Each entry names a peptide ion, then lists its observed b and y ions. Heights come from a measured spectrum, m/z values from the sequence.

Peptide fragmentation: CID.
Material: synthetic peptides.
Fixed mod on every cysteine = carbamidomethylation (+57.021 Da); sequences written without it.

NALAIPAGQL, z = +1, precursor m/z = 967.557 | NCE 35
299.171   10 [b3]; 317.182   10 [y3]; 370.208   60 [b4]; 483.293   40 [b5];
485.272   999 [y5]; 580.345   10 [b6]; 598.356   140 [y6]; 651.382   40 [b7];
669.393   30 [y7]; 708.404   20 [b8]; 782.477   20 [y8]; 836.462   170 [b9]

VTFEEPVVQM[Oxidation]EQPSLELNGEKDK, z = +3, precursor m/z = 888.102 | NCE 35
477.234   20 [b4]; 576.299   20 [y5]; 606.277   70 [b5]; 615.322   40 [y11^2];
679.352   10 [y12^2]; 690.342   10 [y6]; 743.873   20 [y13^2]; 802.398   20 [b7];
803.426   20 [y7]; 817.391   40 [y14^2]; 930.954   70 [y16^2]; 932.468   20 [y8];
980.488   20 [y17^2]; 1029.525   999 [b9]; 1093.536   220 [y19^2]; 1158.057   170 [y20^2];
1231.591   290 [y21^2]

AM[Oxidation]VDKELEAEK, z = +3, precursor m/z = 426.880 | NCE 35
147.113   10 [y1]; 219.080   80 [b2]; 295.163   20 [y5^2]; 318.148   30 [b3];
345.660   40 [b6^2]; 347.193   80 [y3]; 402.202   50 [b7^2]; 466.723   20 [b8^2];
476.235   130 [y4]; 481.245   160 [y8^2]; 502.242   10 [b9^2]; 530.780   999 [y9^2];
561.270   10 [b5]; 566.763   20 [b10^2]; 589.319   50 [y5]; 604.297   110 [y10^2];
690.313   50 [b6]; 718.362   20 [y6]; 803.397   10 [b7]